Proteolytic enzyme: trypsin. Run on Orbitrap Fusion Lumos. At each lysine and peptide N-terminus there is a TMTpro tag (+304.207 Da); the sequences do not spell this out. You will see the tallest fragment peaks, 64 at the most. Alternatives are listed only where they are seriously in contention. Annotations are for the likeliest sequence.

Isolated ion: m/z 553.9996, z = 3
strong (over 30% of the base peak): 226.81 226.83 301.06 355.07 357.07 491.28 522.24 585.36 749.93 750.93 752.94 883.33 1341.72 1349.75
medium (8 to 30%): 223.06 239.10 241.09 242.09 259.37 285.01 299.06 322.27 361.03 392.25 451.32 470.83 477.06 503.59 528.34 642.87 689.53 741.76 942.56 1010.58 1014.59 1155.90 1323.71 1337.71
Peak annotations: 451.32 (y1), 470.83 (y3^2), 528.34 (y4^2), 585.36 (y6^2), 642.87 (y7^2), 491.28 (b2)
Potential peptides:
- ADGGDKGK | probable, 90%
PTMs: only the fixed ones
Precursor mass error: -0.2 ppm
Share of listed intensity explained: 12%
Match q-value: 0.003
Measured neutral mass: 1658.977 Da
Stretches of unproven order: K6-G7